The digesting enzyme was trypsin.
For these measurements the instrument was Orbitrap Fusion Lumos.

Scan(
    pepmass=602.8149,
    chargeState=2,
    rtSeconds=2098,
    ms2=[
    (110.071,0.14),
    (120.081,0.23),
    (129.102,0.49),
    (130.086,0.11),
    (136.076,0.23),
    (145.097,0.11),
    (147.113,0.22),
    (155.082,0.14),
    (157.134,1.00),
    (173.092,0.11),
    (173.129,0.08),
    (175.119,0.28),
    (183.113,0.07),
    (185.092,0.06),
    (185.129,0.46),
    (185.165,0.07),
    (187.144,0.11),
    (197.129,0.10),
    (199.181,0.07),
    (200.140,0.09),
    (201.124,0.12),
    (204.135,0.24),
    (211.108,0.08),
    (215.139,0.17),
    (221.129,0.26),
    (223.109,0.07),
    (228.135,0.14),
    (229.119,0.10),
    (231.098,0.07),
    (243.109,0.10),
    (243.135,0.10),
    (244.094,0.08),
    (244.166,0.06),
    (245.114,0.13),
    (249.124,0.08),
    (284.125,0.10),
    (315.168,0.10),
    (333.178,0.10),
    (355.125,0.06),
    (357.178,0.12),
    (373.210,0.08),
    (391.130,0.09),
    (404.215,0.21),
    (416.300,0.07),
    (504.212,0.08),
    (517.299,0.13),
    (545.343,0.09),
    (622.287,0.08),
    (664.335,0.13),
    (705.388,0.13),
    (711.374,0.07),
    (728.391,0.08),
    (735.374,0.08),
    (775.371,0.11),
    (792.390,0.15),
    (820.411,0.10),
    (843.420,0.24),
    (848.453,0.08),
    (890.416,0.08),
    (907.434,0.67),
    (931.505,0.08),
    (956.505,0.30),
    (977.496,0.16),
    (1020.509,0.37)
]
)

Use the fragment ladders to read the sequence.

A precursor at m/z 602.8149 with charge 2+ means a neutral mass of 1203.615 Da.

Stepping through the y ions from the C-terminus, beginning from water plus a proton (19.018):
y1 147.113: +128.095 = K
y2 204.135: +57.022 = G
y3 333.178: +129.043 = E
y4 404.215: +71.037 = A
y5 517.299: +113.084 = L/I
y6 664.335: +147.036 = M(+15.99)
y7 792.390: +128.055 = Q
y9 1020.509: +228.119 = maybe D + L/I, or E + V; order not shown
Remaining mass between the last y ion and MH+: 184.11 = maybe A + L/I; order not shown

So far the sequence reads [184.11 Da][228.119 Da]QM[Oxidation]LAEGK, with masses in place of the unread parts. Leu and Ile weigh the same, so both are written L.

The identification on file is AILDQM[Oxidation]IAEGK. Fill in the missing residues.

Gap 184.11 -> AI (184.121)
Gap 228.119 -> LD (228.111)
The whole peptide comes to 1203.617 Da, against 1203.615 measured.

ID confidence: confident, 99%
Assigned peaks:
a2: 157.134
y1-H2O: 129.102
b2: 185.129
y9: 1020.509
y9-CH4SO: 956.505
y8-CH4SO: 843.420
y2: 204.135
y1: 147.113
y4: 404.215
y7: 792.390
y6: 664.335
y5: 517.299
internal LDQ: 357.178
y7-NH3: 775.371
y1-NH3: 130.086
y3: 333.178
y3-H2O: 315.168
internal DQM[Oxidation]: 391.130
internal LDQM[Oxidation]: 504.212
y7-CH4SO: 728.391